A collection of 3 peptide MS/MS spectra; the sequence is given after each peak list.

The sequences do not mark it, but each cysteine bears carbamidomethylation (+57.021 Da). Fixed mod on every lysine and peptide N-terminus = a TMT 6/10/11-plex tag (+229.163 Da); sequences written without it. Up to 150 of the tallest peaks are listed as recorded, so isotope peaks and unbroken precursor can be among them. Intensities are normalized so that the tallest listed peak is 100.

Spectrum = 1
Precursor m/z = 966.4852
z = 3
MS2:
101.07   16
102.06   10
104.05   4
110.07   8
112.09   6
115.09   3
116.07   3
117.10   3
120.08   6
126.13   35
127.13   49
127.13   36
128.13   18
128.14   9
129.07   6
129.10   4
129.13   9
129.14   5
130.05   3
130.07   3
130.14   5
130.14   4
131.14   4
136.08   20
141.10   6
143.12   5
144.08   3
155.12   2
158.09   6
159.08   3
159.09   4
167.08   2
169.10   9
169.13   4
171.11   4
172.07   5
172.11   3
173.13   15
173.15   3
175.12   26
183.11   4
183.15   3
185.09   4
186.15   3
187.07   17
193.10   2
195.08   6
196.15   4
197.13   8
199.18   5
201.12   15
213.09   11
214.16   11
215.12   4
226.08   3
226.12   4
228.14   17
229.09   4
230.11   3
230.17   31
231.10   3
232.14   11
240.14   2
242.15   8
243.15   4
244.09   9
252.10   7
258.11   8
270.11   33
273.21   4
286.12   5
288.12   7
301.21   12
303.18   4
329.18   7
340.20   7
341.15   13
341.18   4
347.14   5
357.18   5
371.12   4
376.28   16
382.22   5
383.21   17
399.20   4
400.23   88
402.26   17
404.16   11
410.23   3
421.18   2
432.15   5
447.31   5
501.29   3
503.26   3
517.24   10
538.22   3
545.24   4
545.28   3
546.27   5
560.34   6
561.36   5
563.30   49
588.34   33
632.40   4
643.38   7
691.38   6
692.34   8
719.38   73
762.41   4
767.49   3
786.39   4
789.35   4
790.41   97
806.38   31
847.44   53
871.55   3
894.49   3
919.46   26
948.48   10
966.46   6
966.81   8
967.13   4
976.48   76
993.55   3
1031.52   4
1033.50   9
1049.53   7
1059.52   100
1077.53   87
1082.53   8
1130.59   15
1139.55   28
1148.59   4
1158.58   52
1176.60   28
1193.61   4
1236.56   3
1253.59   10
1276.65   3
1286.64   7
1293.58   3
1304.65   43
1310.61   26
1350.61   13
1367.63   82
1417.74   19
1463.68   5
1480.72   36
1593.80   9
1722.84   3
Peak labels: y1 = 175.12, y2 = 232.14, y3 = 303.18, y4 = 400.23, y5 = 563.30, y6 = 692.34, y7 = 806.38, y8 = 919.46, y9 = 1082.53, y10 = 1139.55, y11 = 1253.59, y12 = 1310.61, y13 = 1367.63, y14 = 1480.72, y15 = 1593.80, b1 = 301.21, b2 = 402.26, b3 = 588.34, b4 = 719.38, b5 = 790.41, b6 = 847.44, b7 = 976.48, b8 = 1077.53, b9 = 1176.60, b10 = 1304.65, b11 = 1417.74, y1-NH3 = 158.09, y2-NH3 = 215.12, y4-H2O = 382.22, y4-NH3 = 383.21, y5-NH3 = 546.27, y7-NH3 = 789.35, y11-NH3 = 1236.56, y12-NH3 = 1293.58, y13-NH3 = 1350.61, y14-NH3 = 1463.68, b8-H2O = 1059.52, b9-H2O = 1158.58, b10-H2O = 1286.64, a1 = 273.21, a3 = 560.34, a4 = 691.38, a5 = 762.41, a7 = 948.48, a8 = 1049.53, a9 = 1148.59, internal-AG = 129.07, internal-PA-CO = 141.10, internal-LG-CO = 143.12, internal-GN-CO = 144.08, internal-GE-CO = 159.08, internal-PA = 169.10, internal-LG = 171.11, internal-GN = 172.07, internal-TV-CO = 173.13, internal-TV-H2O = 183.11, internal-GE = 187.07, internal-TV = 201.12, internal-ET-H2O = 213.09, internal-QI-CO = 214.16, internal-NE-H2O = 226.08, internal-PAG = 226.12, internal-VQ = 228.14, internal-GGN = 229.09, internal-ET = 231.10, internal-QI = 242.15, internal-NE = 244.09, internal-AGE = 258.11, internal-GET-H2O = 270.11, internal-GGNG = 286.12, internal-GET = 288.12, internal-TVQ = 329.18, internal-INE = 357.18, imm(Q) = 101.07, imm(E) = 102.06, imm(M) = 104.05, imm(R-NH3) = 112.09, imm(Y) = 136.08, imm(W) = 159.09, intact tag = 230.17, reporter ion = 126.13, reporter ion = 127.13, reporter ion = 127.13, reporter ion = 128.13, reporter ion = 128.14, reporter ion = 129.13, reporter ion = 129.14, reporter ion = 130.14, reporter ion = 130.14, reporter ion = 131.14
Proposed peptide: ATWMAGETVQILGGNGYINEYPAGR (99%)

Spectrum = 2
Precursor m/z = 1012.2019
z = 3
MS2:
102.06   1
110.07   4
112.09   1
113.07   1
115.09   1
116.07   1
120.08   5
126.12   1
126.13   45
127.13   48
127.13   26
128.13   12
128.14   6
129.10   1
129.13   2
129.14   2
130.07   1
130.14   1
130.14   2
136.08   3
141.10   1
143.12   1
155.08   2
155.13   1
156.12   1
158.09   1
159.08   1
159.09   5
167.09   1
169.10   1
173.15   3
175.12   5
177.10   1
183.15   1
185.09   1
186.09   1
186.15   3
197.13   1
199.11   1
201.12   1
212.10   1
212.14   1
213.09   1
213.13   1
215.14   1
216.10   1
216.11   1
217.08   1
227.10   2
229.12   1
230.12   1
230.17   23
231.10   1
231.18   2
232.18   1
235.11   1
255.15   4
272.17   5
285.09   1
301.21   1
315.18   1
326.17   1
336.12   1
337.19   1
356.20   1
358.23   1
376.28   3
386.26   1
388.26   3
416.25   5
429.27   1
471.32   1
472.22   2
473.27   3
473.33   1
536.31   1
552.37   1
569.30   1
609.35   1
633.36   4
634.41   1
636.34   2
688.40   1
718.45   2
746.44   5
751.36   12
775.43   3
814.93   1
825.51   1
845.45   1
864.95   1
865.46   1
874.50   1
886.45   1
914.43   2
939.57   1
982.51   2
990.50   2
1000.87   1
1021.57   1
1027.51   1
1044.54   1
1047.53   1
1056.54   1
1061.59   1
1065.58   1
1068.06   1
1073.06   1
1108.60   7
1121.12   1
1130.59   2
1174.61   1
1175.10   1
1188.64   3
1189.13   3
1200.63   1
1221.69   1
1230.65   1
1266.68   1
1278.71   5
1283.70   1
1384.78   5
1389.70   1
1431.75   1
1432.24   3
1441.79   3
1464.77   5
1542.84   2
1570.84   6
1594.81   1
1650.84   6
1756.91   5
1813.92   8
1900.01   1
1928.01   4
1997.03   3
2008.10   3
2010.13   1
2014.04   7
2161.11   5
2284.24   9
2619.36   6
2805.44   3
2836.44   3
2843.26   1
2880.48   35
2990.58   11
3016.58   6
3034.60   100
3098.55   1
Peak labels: y1 = 175.12, y2 = 272.17, y6 = 688.40, y7 = 775.43, y8 = 874.50, y9 = 1021.57, y10 = 1108.60, y11 = 1221.69, y12 = 1278.71, y14 = 1464.77, y16 = 1650.84, y17 = 2008.10, y19 = 2284.24, y22 = 2619.36, b1 = 416.25, b2 = 473.27, b3 = 636.34, b4 = 751.36, b5 = 914.43, b6 = 1027.51, b7 = 1384.78, b8 = 1441.79, b9 = 1570.84, b11 = 1756.91, b12 = 1813.92, b14 = 2014.04, b15 = 2161.11, b16++ = 1130.59, y1-NH3 = 158.09, y2-NH3 = 255.15, y3-NH3 = 356.20, b14-NH3 = 1997.03, a1 = 388.26, a9 = 1542.84, precursor = 3034.60, internal-GYD = 336.12, internal-YLK = 634.41, imm(E) = 102.06, imm(R-NH3) = 112.09, imm(F) = 120.08, imm(Y) = 136.08, imm(W) = 159.09, intact tag = 230.17, reporter ion = 126.12, reporter ion = 126.13, reporter ion = 127.13, reporter ion = 127.13, reporter ion = 128.13, reporter ion = 128.14, reporter ion = 129.13, reporter ion = 129.14, reporter ion = 130.14, reporter ion = 130.14, intact tag isotope = 231.18
Proposed peptide: WGYDYLKGEGEGISFVSTLTTPR (99%)

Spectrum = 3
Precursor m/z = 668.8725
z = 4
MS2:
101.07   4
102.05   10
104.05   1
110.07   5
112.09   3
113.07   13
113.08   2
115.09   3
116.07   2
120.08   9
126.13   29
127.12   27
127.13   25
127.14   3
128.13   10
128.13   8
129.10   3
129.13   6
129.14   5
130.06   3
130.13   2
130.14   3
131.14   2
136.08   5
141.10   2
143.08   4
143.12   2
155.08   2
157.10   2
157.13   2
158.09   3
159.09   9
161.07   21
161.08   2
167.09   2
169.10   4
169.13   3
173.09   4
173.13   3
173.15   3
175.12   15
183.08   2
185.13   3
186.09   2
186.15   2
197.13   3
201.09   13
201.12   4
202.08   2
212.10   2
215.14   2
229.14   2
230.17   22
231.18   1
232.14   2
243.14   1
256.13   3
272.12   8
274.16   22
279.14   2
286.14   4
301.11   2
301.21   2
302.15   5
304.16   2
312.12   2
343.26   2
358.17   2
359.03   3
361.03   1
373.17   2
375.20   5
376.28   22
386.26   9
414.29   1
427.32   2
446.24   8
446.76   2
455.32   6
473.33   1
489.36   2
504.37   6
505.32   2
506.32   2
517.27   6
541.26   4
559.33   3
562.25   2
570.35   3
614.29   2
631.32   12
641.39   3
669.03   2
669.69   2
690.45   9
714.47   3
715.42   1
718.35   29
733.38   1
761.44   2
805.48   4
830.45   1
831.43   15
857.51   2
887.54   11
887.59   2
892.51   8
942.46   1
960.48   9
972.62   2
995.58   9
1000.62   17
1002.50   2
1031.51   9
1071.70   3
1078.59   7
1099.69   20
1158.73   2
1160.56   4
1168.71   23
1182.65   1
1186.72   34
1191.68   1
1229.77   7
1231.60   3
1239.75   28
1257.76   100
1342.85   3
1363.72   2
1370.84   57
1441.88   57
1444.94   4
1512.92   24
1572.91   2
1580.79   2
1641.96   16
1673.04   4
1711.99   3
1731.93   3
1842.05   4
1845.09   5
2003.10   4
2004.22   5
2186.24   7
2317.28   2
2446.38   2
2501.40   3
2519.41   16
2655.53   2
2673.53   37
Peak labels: y1 = 175.12, y2 = 304.16, y3 = 375.20, y4 = 446.24, y5 = 517.27, y6 = 631.32, y7 = 718.35, y8 = 831.43, y9 = 960.48, y10 = 1031.51, y11 = 1160.56, y12 = 1231.60, b4 = 887.54, b5 = 1000.62, b6 = 1099.69, b7 = 1186.72, b8 = 1257.76, b9 = 1370.84, b10 = 1441.88, b11 = 1512.92, b12 = 1641.96, b14 = 1842.05, y1-NH3 = 158.09, y3-NH3 = 358.17, y6-NH3 = 614.29, y9-H2O = 942.46, b7-H2O = 1168.71, b8-H2O = 1239.75, a5 = 972.62, a6 = 1071.70, a7 = 1158.73, a8 = 1229.77, a9 = 1342.85, internal-AA-CO = 115.09, internal-AA = 143.08, internal-AI-CO = 157.13, internal-AE-CO = 173.09, internal-LS-CO = 173.13, internal-AE-H2O = 183.08, internal-AI = 185.13, internal-NA = 186.09, internal-AE = 201.09, internal-LS = 201.12, internal-SN = 202.08, internal-EL-CO = 215.14, internal-EL = 243.14, imm(E) = 102.05, imm(R-NH3) = 112.09, intact tag = 230.17, reporter ion = 126.13, reporter ion = 127.12, reporter ion = 127.13, reporter ion = 127.14, reporter ion = 128.13, reporter ion = 128.13, reporter ion = 129.13, reporter ion = 129.14, reporter ion = 130.13, reporter ion = 130.14, reporter ion = 131.14, intact tag isotope = 231.18
Proposed peptide: NKGELVSAIAAEAELSNAAAER (99%)

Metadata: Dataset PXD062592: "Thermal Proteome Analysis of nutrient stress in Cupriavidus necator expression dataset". Species of origin: Cupriavidus necator H16. Protease for the digest: trypsin. The instrument used was Q Exactive. Multiply charged fragments may be listed at their singly charged m/z, since the data were charge-deconvoluted.